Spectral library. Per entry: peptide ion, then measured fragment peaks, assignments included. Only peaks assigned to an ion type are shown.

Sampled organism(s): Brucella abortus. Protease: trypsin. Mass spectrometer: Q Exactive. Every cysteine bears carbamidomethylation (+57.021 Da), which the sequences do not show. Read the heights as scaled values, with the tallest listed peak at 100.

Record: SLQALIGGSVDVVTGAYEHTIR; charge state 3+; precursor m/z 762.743
157.134 4 internal AL-28
172.109 4 internal QA-28
173.129 35 a2
175.120 5 y1
185.129 4 internal AL
200.104 14 internal QA
242.151 5 internal LQ
313.189 10 internal LQA
329.182 28 b3
382.208 18 b4-18
383.195 4 b4-17
389.248 4 y3
400.220 36 b4
495.295 5 b5-18
513.306 17 b5
526.314 13 y4
655.356 4 y5
818.418 17 y6
830.916 14 y16(2+)
887.456 12 y17(2+)
887.957 17 y17(2+)+i
889.451 7 y7
946.476 53 y8
1034.540 4 y20-18(2+)
1047.522 100 y9
1146.593 69 y10
1245.660 14 y11
1360.688 33 y12
1459.740 6 y13
Confidence: 0.99

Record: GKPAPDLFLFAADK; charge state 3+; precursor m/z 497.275
120.081 100 immonium F
129.103 39 y1-18
130.088 7 y1-17
147.113 10 y1
169.098 9 b2-17
233.166 21 internal LF-28
261.160 7 internal LF
262.141 25 y2
326.171 10 internal PDL
332.199 8 internal LFA
333.179 12 y3
381.178 25 internal PAPD
404.214 38 y4
551.280 56 y5
566.297 12 b6
664.366 31 y6
679.378 13 b7
811.431 9 y7
826.438 12 b8
Confidence: 0.99

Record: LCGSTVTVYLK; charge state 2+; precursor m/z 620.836
129.103 12 y1-18
130.087 9 y1-17
133.043 14 immonium C(cam)
136.076 6 immonium Y
147.113 18 y1
190.065 2 internal CG-28
218.060 11 internal CG
246.129 44 a2
260.198 13 y2
274.123 31 b2
287.082 3 internal CGS-18
305.091 8 internal CGS
331.146 3 b3
364.188 3 internal TVY
423.261 33 y3
522.332 13 y4
555.288 8 y10-18(2+)
564.292 7 y10(2+)
623.378 27 y5
722.446 12 y6
823.493 17 y7
910.521 20 y8
949.539 4 y9-18
967.548 100 y9
1127.581 20 y10
Confidence: 0.99

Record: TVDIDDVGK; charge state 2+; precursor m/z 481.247
129.103 7 y1-18
130.087 1 y1-17
147.113 4 y1
173.129 100 a2
186.124 2 y2-18
187.108 1 y2-17
201.124 22 b2
204.135 15 y2
215.103 1 internal VD
229.119 10 internal DI
231.062 1 internal DD
303.203 13 y3
316.153 3 b3
344.146 6 internal DID
418.230 7 y4
459.172 18 internal DIDD
533.256 8 y5
646.340 8 y6
743.363 1 y7-18
761.369 46 y7
860.437 3 y8
Confidence: 0.99